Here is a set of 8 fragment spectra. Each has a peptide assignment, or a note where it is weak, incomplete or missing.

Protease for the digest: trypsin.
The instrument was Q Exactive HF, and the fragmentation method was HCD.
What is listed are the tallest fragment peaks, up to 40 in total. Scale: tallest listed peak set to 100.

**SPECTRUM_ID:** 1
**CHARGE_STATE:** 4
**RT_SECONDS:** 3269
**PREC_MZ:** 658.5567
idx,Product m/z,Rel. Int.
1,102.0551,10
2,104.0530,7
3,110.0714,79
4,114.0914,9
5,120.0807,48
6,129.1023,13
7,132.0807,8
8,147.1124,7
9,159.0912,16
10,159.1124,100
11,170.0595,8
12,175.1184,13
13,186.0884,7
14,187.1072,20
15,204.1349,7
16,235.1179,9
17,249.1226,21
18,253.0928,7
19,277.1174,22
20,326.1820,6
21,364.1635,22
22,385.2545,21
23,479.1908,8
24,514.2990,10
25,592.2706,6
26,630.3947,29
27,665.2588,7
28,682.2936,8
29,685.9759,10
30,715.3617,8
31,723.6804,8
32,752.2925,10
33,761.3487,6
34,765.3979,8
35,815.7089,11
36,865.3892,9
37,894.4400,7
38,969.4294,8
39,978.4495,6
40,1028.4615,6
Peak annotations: 147.1124 [y1]; 204.1349 [y2]; 364.1635 [y3]; 479.1908 [y4]; 592.2706 [y5]; 865.3892 [y7]; 1028.4615 [y16++]; 685.9759 [y16+++]; 815.7089 [y19+++]; 187.1072 [b2]; 129.1023 [y1-H2O]; 969.4294 [y15-NH3++]; 159.1124 [a2]; 249.1226 [int. FE-CO]; 253.0928 [int. DH]; 277.1174 [int. FE]; 102.0551 [immonium E]; 110.0714 [immonium H]; 120.0807 [immonium F]
Best candidate: SVFELTQQHHH[Carbamidomethyl]DHLIC[Carbamidomethyl]LDC[Carbamidomethyl]GK
Probability: 15%
Next best: SVFELTQQHHHDH[Carbamidomethyl]LIC[Carbamidomethyl]LDC[Carbamidomethyl]GK 15%; SVFELTQQHH[Carbamidomethyl]HDHLIC[Carbamidomethyl]LDC[Carbamidomethyl]GK 15%; SVFELTQQH[Carbamidomethyl]HHDHLIC[Carbamidomethyl]LDC[Carbamidomethyl]GK 15%
The fragments leave the site open.

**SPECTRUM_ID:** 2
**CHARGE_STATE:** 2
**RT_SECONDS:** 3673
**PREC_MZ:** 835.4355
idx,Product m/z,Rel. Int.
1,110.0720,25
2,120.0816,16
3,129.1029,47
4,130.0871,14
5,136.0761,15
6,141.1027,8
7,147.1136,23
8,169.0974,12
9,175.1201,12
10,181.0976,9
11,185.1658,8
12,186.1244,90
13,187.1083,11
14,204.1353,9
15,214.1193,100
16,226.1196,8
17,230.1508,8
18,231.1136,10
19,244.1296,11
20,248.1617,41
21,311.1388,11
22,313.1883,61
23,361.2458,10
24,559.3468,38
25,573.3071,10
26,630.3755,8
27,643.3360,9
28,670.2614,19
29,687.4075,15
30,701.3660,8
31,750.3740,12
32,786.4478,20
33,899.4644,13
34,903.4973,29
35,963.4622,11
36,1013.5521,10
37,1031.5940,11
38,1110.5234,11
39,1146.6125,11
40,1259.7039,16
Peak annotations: 147.1136 [y1]; 248.1617 [y2]; 361.2458 [y3]; 559.3468 [y5]; 687.4075 [y7]; 214.1193 [b2]; 313.1883 [b3]; 129.1029 [y1-H2O]; 130.0871 [y1-NH3]; 230.1508 [y2-H2O]; 903.4973 [y9-H3PO4]; 1031.5940 [y10-H3PO4]; 1146.6125 [y11-H3PO4]; 1259.7039 [y12-H3PO4]; 1013.5521 [b10-H3PO4]; 186.1244 [a2]; 786.4478 [precursor-H3PO4++]; 141.1027 [int. AP-CO]; 169.0974 [int. AP]; 226.1196 [int. GAP]; 244.1296 [int. DK]; 120.0816 [immonium F]
Best candidate: NVVLDKS[Phospho]FGAPTITK
Probability: 98%
Next best: n/a
Modifications: phosphorylation on S7 | Formula: C72H121N18O25P | Share of listed intensity explained: 74%

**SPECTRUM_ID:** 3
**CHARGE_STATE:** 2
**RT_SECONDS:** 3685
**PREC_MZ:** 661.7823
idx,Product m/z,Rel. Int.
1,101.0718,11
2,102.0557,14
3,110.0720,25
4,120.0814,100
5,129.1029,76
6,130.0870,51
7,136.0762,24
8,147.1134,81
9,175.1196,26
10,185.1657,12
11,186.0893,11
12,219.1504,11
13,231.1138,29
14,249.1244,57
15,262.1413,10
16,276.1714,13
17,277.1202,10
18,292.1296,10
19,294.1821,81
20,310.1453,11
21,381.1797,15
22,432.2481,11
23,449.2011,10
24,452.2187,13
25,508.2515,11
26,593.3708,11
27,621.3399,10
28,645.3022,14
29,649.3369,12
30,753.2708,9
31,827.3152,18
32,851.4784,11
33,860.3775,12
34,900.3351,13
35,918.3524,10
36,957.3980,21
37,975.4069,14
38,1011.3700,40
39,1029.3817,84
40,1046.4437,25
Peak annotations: 147.1134 [y1]; 294.1821 [y2]; 860.3775 [y7]; 975.4069 [y8]; 1046.4437 [y9]; 277.1202 [b2]; 827.3152 [b7]; 1029.3817 [b9]; 129.1029 [y1-H2O]; 130.0870 [y1-NH3]; 276.1714 [y2-H2O]; 957.3980 [y8-H2O]; 1011.3700 [b9-H2O]; 102.0557 [a1]; 249.1244 [a2]; 120.0814 [immonium F]
Best candidate: EFADNLDSDFK, carrying a sodium ion in place of a proton (+21.982 Da) at an undetermined site
Probability: 90%
Next best: n/a

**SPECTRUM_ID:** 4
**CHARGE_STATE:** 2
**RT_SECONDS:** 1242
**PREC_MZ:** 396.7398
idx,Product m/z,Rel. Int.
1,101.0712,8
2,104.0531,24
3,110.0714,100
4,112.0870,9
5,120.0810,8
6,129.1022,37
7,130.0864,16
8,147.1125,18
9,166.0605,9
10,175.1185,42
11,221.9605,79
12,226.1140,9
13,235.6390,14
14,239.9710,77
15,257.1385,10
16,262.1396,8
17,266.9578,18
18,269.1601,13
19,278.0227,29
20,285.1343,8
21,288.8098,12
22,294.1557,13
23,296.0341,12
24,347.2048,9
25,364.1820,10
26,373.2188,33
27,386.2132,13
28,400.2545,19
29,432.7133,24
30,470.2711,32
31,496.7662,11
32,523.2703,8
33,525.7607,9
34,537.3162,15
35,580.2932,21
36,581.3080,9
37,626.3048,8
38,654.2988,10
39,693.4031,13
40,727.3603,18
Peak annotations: 147.1125 [y1]; 400.2545 [y4]; 537.3162 [y5]; 269.1601 [y5++]; 693.4031 [y7]; 347.2048 [y7++]; 130.0864 [y1-NH3]; 129.1022 [a2]; 294.1557 [int. GVH]; 110.0714 [immonium H]
Best candidate: VGVHGPVK
Probability: 98%
Next best: n/a
Modifications: none | Formula: C36H61N11O9 | Share of listed intensity explained: 30%

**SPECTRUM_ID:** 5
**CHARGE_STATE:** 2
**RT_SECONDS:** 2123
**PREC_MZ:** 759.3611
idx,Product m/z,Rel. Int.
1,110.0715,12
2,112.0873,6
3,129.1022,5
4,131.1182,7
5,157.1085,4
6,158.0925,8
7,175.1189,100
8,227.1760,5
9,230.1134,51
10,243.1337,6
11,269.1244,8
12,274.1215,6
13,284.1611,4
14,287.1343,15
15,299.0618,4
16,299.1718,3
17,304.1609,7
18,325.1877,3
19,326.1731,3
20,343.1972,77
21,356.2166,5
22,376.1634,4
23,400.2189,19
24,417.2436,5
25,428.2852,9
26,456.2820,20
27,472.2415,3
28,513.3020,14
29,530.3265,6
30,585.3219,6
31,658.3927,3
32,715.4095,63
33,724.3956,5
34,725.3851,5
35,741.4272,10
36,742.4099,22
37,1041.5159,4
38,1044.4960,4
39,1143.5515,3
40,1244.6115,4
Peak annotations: 376.1634 [y3]; 1044.4960 [y9]; 1143.5515 [y10]; 1244.6115 [y11]; 274.1215 [b2]; 1041.5159 [b9]; 110.0715 [immonium H]; 112.0873 [immonium R-NH3]
Best candidate: LC[Carbamidomethyl]TVAQRPDTHGY
Probability: 65%
Next best: n/a

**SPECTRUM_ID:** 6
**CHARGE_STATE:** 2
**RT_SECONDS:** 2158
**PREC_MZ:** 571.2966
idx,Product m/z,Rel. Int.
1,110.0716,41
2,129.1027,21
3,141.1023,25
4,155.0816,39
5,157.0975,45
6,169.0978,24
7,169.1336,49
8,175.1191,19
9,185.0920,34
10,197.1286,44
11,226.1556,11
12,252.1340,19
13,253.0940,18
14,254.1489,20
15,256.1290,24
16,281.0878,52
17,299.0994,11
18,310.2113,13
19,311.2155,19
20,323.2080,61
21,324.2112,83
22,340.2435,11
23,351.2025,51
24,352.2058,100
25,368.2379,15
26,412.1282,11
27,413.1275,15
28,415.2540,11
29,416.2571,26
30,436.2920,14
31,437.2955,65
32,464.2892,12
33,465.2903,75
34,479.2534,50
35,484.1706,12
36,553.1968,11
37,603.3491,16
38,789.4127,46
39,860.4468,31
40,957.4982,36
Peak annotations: 175.1191 [y1]; 603.3491 [y5]; 789.4127 [y7]; 860.4468 [y8]; 957.4982 [y9]; 479.2534 [y9++]; 185.0920 [b2]; 157.0975 [a2]; 254.1489 [a3]; 256.1290 [int. SPA]
Best candidate: PSPAGEELVSR
Probability: 99%
Next best: n/a
Modifications: none | Formula: C48H80N14O18 | Share of listed intensity explained: 25%

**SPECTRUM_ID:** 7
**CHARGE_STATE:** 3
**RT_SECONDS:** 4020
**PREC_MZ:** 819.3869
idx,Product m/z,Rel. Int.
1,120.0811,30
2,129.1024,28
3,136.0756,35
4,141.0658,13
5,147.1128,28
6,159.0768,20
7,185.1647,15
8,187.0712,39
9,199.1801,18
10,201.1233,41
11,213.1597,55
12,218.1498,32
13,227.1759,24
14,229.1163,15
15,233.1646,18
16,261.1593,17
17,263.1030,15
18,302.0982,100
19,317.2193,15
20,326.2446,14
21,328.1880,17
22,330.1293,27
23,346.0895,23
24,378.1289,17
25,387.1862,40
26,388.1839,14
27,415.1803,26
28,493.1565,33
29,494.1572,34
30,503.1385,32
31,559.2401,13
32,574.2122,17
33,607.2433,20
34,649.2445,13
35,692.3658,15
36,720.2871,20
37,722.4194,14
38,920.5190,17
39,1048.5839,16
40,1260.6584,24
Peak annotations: 147.1128 [y1]; 722.4194 [y6]; 920.5190 [y8]; 1048.5839 [y10]; 1260.6584 [y12]; 187.0712 [b2]; 302.0982 [b3]; 415.1803 [b4]; 129.1024 [y1-H2O]; 159.0768 [a2]; 387.1862 [a4]; 120.0811 [immonium F]
Best candidate: GEDIIDFSM[Oxidation]GNPDGATPPHIVEK at M+1
Probability: 90%
Next best: n/a
Modifications: oxidation on M9 | Formula: C106H163N27O38S | Share of listed intensity explained: 38%

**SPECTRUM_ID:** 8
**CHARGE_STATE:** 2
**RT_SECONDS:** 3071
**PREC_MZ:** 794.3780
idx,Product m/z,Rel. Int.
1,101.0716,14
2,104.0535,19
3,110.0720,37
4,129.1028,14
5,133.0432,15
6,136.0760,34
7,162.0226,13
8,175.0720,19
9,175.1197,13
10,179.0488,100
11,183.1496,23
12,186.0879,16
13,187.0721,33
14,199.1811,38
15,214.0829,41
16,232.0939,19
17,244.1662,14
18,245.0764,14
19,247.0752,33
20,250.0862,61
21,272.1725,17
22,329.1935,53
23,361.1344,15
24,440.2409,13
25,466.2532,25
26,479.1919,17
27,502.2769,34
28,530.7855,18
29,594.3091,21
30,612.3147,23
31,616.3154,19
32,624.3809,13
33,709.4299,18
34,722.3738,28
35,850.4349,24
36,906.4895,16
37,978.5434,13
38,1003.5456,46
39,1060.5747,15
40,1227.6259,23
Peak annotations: 179.0488 [y1]; 250.0862 [y2]; 616.3154 [y6]; 1227.6259 [y11]; 175.0720 [b2]; 232.0939 [b3]; 361.1344 [b4]; 214.0829 [b3-H2O]; 612.3147 [int. PYITH]; 110.0720 [immonium H]; 133.0432 [immonium C(cam)]; 136.0760 [immonium Y]
Best candidate: SSGEPYITHPVAVAC[Carbamidomethyl]
Probability: 90%
Next best: n/a
Modifications: carbamidomethylation on C15 | Formula: C69H106N18O23S | Share of listed intensity explained: 40%